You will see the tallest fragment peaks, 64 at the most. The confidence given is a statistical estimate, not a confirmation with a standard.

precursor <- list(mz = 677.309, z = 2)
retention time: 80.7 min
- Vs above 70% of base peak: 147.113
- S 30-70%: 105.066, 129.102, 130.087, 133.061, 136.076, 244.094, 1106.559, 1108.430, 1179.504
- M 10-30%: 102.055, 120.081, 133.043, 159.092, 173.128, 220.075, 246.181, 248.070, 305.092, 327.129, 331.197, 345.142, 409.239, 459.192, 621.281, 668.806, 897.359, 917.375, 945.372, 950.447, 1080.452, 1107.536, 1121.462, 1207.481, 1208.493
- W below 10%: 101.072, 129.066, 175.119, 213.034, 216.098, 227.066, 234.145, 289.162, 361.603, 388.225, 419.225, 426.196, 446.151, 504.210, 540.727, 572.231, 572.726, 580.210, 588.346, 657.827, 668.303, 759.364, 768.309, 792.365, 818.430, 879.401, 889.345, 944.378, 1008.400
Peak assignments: {"y1": 147.113, "y2": 246.181, "y3": 409.239, "y8": 950.447, "y10": 1106.559, "b2": 248.070, "b3": 305.092, "b9": 945.372, "b10": 1108.430, "y1-H2O": 129.102, "y1-NH3": 130.087, "a2": 220.075, "a9": 917.375, "p-H2O++": 668.303, "p-NH3++": 668.806, "GVYV internal": 419.225, "C(cam) immonium": 133.043, "Y immonium": 136.076}
Putative IDs:
1. SC(cam)GVAEYGVYVK plus a sodium ion in place of a proton (+21.982 Da), site not determined (90%)
Measured neutral mass: 1352.603 Da

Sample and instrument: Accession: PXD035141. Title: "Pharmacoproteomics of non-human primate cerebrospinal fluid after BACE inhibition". The sample originates from Macaca mulatta. Digestion was done with trypsin. The peptide ions were fragmented by HCD; the mass spectrometer was Q Exactive.